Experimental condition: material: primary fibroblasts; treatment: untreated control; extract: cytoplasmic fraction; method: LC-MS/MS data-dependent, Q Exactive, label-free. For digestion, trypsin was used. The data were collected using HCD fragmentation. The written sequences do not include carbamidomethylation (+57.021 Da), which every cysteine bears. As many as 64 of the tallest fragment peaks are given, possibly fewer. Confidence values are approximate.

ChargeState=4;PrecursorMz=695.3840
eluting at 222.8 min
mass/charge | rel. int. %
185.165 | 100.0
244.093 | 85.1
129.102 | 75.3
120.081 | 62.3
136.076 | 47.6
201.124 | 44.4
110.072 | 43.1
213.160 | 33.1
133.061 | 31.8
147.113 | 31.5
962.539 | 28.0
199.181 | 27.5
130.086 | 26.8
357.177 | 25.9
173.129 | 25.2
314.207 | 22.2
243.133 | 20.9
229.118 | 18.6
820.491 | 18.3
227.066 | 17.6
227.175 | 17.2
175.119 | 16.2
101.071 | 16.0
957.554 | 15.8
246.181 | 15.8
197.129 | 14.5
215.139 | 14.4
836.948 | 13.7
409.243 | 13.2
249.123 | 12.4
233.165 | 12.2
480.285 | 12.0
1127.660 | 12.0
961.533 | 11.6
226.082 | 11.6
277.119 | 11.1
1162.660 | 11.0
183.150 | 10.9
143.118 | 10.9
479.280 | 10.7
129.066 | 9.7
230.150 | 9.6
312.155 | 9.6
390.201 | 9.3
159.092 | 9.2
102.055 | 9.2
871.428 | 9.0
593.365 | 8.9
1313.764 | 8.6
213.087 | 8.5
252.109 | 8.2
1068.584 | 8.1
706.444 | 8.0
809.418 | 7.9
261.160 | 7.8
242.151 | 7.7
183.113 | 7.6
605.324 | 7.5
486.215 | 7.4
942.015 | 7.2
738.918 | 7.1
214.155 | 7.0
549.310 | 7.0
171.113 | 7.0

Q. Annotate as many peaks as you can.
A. y1 147.113, y2 246.181, y3 409.243, y4 480.285, y5 593.365, y6 706.444, y7 820.491, y8 957.554, y8++ 479.280, y10 1127.660, y12 1313.764, y13++ 738.918, b2 213.160, y1-H2O 129.102, y1-NH3 130.086, a2 185.165, int(LDQ) 357.177, int(IEF) 390.201, Imm-Q 101.071, Imm-E 102.055, Imm-H 110.072, Imm-F 120.081, Imm-Y 136.076

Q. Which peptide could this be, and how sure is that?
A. VLDQIEFLDTKYSVGIHNLLAYVK, 0.99

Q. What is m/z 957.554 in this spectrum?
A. m/z 957.554 represents y8, namely the last 8 residues (HNLLAYVK), charge 1+.

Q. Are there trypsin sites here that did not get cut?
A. Cleavage was missed after K11, for a total of 1.

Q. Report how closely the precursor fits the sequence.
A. Theoretical m/z 695.3824; mass error +2.3 ppm.

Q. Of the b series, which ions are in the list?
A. b2.